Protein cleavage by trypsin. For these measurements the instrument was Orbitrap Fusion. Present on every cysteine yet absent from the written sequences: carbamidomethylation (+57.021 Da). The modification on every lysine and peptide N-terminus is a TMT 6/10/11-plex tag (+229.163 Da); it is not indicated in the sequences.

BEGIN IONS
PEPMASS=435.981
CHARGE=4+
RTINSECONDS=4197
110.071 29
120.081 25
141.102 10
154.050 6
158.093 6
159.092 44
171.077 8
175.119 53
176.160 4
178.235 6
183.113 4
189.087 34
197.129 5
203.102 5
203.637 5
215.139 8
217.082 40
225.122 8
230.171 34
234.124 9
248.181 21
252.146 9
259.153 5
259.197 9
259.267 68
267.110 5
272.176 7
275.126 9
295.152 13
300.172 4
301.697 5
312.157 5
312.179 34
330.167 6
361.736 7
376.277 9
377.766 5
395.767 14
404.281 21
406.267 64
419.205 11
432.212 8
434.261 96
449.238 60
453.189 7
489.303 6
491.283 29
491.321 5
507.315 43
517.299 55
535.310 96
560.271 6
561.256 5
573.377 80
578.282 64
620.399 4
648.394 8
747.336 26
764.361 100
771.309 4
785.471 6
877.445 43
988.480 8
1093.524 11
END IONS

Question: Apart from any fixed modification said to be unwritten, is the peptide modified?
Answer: None.

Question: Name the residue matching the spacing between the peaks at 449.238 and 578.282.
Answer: The residue matching the gap of 129.044 is glutamate (E), residue mass 129.043.

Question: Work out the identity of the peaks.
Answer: 110.071 is imm(H), 120.081 is imm(F), 158.093 is y1-NH3, 159.092 is imm(W), 175.119 is y1, 189.087 is int SE-CO, 197.129 is int TL-H2O, 215.139 is int TL, 217.082 is int SE, 225.122 is y3++, 230.171 is whole tag, 259.197 is a1, 267.110 is int EH, 272.176 is int LW-CO, 275.126 is int HH, 295.152 is y2-NH3, 300.172 is int LW, 312.157 is int LSE-H2O, 312.179 is y2, 330.167 is int LSE, 406.267 is a2, 432.212 is y3-NH3, 434.261 is b2, 449.238 is y3, 453.189 is int WEH, 507.315 is a3, 517.299 is b3-H2O, 535.310 is b3, 560.271 is y4-H2O, 561.256 is y4-NH3, 578.282 is y4, 620.399 is a4, 648.394 is b4, 747.336 is y5-NH3, 764.361 is y5, 877.445 is y6, 988.480 is y7-H2O, 1093.524 is y8

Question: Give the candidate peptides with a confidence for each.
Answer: GFTLSELWEHHR - 0.99